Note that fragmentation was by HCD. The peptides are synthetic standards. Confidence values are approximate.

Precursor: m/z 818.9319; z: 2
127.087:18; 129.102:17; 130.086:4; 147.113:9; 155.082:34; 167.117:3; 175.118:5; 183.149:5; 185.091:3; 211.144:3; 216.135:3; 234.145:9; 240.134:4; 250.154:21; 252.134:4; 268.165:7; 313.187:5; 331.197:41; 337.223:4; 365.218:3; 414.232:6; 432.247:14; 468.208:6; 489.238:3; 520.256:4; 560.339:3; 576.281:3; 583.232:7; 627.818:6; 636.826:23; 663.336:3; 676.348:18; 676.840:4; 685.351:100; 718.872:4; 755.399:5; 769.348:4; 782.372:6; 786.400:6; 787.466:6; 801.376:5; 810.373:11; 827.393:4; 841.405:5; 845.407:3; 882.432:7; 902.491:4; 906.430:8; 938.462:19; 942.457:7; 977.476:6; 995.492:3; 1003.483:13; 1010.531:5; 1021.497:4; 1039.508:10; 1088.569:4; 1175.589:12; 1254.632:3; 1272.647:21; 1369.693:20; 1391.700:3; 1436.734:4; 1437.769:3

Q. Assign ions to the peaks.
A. a2 127.087, y1-18 129.102, y1-17 130.086, y1 147.113, b2 155.082, PL-28 internal 183.149, PS internal 185.091, PL internal 211.144, y2-18 216.135, y2 234.145, b3-18 250.154, b3 268.165, y3-18 313.187, y3 331.197, a4 337.223, b4 365.218, y4-18 414.232, y4 432.247, PPSAD internal 468.208, y5 560.339, PPSADD internal 583.232, y12-18(2+) 627.818, y12(2+) 636.826, y13-18(2+) 676.348, y13-17(2+) 676.840, y13(2+) 685.351, y7 787.466, y8 902.491, y11 1175.589, y12-18 1254.632, y12 1272.647, y13 1369.693

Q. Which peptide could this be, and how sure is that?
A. GPLPPSADDNLKTPSK
Reliability: confident, 99%

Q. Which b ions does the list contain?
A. b2, b3 and b4.

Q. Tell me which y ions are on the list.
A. y1, y2, y3, y4, y5, y7, y8, y11, y12 and y13.